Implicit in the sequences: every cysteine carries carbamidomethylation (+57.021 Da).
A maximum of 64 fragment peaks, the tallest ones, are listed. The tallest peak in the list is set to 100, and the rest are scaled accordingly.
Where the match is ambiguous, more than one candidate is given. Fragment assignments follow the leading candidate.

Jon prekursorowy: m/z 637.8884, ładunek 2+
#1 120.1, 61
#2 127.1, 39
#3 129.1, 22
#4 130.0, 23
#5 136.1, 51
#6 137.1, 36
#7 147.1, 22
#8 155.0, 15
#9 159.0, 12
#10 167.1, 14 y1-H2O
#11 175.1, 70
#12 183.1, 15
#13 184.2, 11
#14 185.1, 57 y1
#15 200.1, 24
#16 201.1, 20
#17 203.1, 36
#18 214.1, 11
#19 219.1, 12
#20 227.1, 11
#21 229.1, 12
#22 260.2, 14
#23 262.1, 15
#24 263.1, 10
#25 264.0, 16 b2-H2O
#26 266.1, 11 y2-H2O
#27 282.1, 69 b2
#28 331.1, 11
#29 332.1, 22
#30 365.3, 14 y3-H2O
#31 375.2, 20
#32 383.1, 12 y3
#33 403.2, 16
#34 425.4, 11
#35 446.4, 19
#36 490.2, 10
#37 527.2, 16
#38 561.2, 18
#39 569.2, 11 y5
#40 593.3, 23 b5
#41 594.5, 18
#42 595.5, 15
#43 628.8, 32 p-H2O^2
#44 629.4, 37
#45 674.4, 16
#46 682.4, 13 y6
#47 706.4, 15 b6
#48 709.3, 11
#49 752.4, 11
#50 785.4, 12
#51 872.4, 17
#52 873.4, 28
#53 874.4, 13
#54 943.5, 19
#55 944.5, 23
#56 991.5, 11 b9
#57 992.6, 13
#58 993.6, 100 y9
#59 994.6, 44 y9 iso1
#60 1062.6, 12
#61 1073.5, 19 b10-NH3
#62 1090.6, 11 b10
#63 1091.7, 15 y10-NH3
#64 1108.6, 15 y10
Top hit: R[+10.0083]DPTLLVSVVR[+10.0083] (very strong, 99%)
Chemical formula: C43[13C]12H99N9[15N]8O16; Monoisotopic mass: 1273.7621 Da; Bonds covered: 7 of 10; Source protein: Exocyst complex component 3 (EXOC3, O60645); Organism: Homo sapiens; Measured neutral mass: 1273.762 Da

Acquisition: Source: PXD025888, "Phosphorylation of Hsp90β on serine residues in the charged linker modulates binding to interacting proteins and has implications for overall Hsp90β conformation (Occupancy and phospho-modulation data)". Organism(s): Homo sapiens. The mass spectrometer was Orbitrap Fusion. Fragments were measured at unit resolution, so match them within 0.5 m/z.